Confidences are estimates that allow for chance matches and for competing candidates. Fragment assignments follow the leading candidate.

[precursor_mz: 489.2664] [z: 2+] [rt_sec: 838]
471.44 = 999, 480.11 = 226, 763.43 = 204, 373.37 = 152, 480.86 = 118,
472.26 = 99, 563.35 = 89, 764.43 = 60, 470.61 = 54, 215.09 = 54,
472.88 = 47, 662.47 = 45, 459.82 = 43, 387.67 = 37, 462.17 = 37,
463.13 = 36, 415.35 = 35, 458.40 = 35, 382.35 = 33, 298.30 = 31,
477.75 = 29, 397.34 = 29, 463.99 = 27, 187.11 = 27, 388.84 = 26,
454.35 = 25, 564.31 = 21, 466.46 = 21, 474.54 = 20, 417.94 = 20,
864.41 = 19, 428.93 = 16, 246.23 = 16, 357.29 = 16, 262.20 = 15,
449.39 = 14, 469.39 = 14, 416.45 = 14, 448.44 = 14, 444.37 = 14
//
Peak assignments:
- 462.17: y4+
- 563.35: y5+ +T
- 662.47: y6+ +V
- 763.43: y7+ +T
- 382.35: y7++
- 215.09: b2+ +IT
- 415.35: b4+ +TV
- 373.37: y7-H2O++
- 298.30: b3-H2O+
- 397.34: b4-H2O+
- 187.11: a2+
- 480.11: precursor-H2O++
- 564.31: y5+ iso1
- 764.43: y7+ iso1
Interpretation: ITTVTNNSK [0.99]
Matched intensity: 37%; Backbone bonds with an ion: 4 of 8; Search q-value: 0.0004; Residues the ladder does not order: I1-T2, N6-K9

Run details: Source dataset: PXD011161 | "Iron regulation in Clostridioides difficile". The sample was taken from Clostridioides difficile 050-P50-2011. Cells lysed by sonication in urea/thiourea/CHAPS buffer, acetone precipitation, SDS-PAGE with lanes cut into 10 slices, in-gel trypsin digestion; nanoLC (self-packed C18, 80 min acetic acid/acetonitrile gradient) on an Orbitrap Elite. The sample: material: cells (cytoplasmic proteome); genotype: wild type; treatment: high iron; dose: 15 µM iron; time: exponential growth phase; medium: Clostridium difficile minimal medium (CDMM). Digestion: trypsin. Which instrument and fragmentation? LTQ Orbitrap Elite and CID. Low-resolution MS/MS; allow 0.5 m/z on fragment masses.